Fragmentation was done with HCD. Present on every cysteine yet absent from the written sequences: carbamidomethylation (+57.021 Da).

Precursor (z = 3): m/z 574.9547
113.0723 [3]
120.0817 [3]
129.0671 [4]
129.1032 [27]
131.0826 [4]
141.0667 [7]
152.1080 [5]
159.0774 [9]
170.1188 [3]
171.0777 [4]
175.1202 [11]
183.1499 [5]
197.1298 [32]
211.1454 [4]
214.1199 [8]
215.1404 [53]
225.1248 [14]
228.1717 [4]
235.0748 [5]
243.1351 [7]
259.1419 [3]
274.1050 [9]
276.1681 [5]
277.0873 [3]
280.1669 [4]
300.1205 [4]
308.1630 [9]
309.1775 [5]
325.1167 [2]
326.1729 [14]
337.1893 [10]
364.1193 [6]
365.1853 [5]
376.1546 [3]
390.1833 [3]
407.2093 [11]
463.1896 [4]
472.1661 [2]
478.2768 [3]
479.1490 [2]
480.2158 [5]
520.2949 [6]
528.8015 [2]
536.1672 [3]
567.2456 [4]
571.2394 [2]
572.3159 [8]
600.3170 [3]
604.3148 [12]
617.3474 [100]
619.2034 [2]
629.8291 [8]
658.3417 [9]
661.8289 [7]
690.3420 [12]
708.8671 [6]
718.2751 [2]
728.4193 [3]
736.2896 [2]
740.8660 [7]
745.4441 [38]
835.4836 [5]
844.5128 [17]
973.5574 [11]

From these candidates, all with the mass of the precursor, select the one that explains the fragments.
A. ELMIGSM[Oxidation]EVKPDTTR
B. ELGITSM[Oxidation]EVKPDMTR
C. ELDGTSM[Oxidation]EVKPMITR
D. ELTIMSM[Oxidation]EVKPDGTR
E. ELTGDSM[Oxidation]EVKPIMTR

E, that is, ELTGDSM[Oxidation]EVKPIMTR.

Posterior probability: 99%
Matched peaks: 131.0826 internal TG-CO | 141.0667 internal TG-H2O | 159.0774 internal TG | 175.1202 y(1) | 183.1499 internal PI-CO | 211.1454 internal PI | 215.1404 a(2) | 225.1248 b(2)-H2O | 228.1717 internal VK | 235.0748 internal SM[Oxidation] | 243.1351 b(2) | 259.1419 y(2)-NH3 | 274.1050 internal TGD | 276.1681 y(2) | 277.0873 internal M[Oxidation]E | 309.1775 y(5)²⁺ | 326.1729 b(3)-H2O | 364.1193 internal SM[Oxidation]E | 376.1546 internal M[Oxidation]EV | 390.1833 y(3)-NH3 | 407.2093 y(3) | 463.1896 internal SM[Oxidation]EV | 478.2768 y(8)-H2O²⁺ | 479.1490 internal DSM[Oxidation]E | 520.2949 y(4) | 572.3159 y(10)-CH4SO²⁺ | 600.3170 y(5)-NH3 | 604.3148 y(10)²⁺ | 617.3474 y(5) | 629.8291 y(11)-CH4SO²⁺ | 658.3417 y(12)-CH4SO²⁺ | 661.8289 y(11)²⁺ | 690.3420 y(12)²⁺ | 708.8671 y(13)-CH4SO²⁺ | 728.4193 y(6)-NH3 | 740.8660 y(13)²⁺ | 745.4441 y(6) | 844.5128 y(7) | 973.5574 y(8)